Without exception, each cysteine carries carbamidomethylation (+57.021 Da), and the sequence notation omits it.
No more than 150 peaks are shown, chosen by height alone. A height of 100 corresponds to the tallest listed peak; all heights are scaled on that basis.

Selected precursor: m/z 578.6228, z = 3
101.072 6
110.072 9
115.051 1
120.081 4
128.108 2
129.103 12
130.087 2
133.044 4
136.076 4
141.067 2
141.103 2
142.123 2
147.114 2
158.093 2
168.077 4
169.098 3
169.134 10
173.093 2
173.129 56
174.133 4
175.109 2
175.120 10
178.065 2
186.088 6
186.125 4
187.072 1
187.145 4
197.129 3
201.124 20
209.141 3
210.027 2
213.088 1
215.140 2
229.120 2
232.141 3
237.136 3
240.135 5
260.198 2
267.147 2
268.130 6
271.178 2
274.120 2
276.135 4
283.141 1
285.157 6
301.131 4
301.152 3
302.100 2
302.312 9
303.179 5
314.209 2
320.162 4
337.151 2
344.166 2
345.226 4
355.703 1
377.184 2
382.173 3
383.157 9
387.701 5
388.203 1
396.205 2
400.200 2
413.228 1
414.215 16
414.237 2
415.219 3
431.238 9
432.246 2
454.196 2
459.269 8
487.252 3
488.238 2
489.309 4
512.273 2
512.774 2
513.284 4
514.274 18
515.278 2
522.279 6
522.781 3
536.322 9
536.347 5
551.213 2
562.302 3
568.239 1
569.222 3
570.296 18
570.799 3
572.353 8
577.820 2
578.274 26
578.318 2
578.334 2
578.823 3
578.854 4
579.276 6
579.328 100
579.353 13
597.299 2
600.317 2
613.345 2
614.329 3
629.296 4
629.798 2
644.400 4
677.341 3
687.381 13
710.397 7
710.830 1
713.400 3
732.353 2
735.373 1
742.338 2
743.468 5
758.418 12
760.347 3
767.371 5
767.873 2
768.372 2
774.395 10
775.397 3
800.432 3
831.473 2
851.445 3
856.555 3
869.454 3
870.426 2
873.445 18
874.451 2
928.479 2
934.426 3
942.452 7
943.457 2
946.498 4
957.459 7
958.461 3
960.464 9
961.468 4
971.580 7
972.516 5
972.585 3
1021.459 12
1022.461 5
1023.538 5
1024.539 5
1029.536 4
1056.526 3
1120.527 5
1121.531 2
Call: TVLYHVSCPVM[Oxidation]QAGR 99%
Error: +4.4 ppm | Cleavages seen: 12 of 14 | From protein: Zona pellucida sperm-binding protein 2 (ZP2, Q9BH10) | Residues: 127-141 | Organism: Bos taurus | Observed mass: 1732.847 Da | Order not shown by the fragments: T1-V2, V10-M11
Peak labels: imm(Q) (101.072), imm(H) (110.072), imm(C(cam)) (133.044), imm(Y) (136.076), y1-NH3 (158.093), a2 (173.129), a2 M+1 (174.133), y1 (175.120), b2 (201.124), y2 (232.141), y3 (303.179), b3 (314.209), int PVM[Oxidation] (344.166), y7-CH4SO++ (355.703), y7++ (387.701), y7++ M+1 (388.203), int YHV (400.200), y4-H2O (413.228), y4-NH3 (414.215), y4-NH3 M+1 (415.219), y4 (431.238), y4 M+1 (432.246), int VLYH (513.284), y5-CH4SO (514.274), y5-CH4SO M+1 (515.278), y11-CH4SO++ (597.299), y6-CH4SO (613.345), b5 (614.329), y11++ (629.296), y11++ M+1 (629.798), y6 (677.341), y7-CH4SO (710.397), y12++ (710.830), b6 (713.400), y13-CH4SO++ (735.373), y13++ (767.371), y13++ M+1 (767.873), y13++ M+2 (768.372), y7 (774.395), y7 M+1 (775.397), b7 (800.432), y8-CH4SO (870.426), y8 (934.426), b8-H2O (942.452), b8-H2O M+1 (943.457), y9-CH4SO (957.459), y9-CH4SO M+1 (958.461), b8 (960.464), b8 M+1 (961.468), y9 (1021.459), y9 M+1 (1022.461), y10-CH4SO (1056.526), y10 (1120.527), y10 M+1 (1121.531)

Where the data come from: This one is from Bos taurus. Sample details: material: in vitro matured oocytes (pool of 200). Protein cleavage by trypsin. MS instrument: Q Exactive.